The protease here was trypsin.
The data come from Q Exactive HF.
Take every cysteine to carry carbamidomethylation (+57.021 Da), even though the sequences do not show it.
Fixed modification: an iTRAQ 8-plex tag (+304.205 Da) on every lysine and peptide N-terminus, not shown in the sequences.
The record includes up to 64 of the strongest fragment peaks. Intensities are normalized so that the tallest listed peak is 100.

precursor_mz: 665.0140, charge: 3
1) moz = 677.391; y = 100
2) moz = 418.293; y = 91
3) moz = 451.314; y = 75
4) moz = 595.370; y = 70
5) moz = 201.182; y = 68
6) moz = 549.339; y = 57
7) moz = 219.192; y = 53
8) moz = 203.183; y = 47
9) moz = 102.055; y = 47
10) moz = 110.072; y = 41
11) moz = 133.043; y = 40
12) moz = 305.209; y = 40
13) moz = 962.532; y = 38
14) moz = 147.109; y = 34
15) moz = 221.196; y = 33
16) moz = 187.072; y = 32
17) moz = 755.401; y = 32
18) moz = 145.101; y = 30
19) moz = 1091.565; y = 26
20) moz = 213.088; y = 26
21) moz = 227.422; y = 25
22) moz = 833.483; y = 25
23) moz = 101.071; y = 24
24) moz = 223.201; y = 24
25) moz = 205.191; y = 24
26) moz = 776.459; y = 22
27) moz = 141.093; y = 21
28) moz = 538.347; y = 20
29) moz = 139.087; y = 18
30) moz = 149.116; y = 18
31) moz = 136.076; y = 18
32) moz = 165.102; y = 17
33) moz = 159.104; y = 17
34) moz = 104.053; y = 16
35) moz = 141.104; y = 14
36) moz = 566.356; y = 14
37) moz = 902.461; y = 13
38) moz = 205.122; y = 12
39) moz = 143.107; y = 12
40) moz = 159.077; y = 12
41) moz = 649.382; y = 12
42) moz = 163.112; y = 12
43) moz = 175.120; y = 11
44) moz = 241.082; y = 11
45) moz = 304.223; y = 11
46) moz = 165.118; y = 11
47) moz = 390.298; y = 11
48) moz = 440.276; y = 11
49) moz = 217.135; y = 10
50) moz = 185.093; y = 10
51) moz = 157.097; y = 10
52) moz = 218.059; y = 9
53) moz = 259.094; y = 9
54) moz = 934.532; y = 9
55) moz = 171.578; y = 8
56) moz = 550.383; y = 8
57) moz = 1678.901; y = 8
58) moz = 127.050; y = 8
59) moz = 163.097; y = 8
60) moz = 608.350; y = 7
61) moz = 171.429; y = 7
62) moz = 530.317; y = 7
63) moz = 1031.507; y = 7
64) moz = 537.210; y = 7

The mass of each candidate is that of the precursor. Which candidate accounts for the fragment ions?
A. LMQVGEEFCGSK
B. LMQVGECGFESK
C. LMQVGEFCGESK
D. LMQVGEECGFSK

Candidate A. For the b and y ions, the match counts are 13 for A, 9 for B, 9 for C and 11 for D.

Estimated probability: 0.99
Assigned peaks:
immonium Q 101.071
immonium E 102.055
immonium M 104.053
immonium C(cam) 133.043
whole tag 305.209
a1 390.298
b1 418.293
y1 451.314
y2 538.347
b2 549.339
y3 595.370
b3 677.391
y4 755.401
b4 776.459
b5 833.483
y5 902.461
a6 934.532
b6 962.532
y6 1031.507
b7 1091.565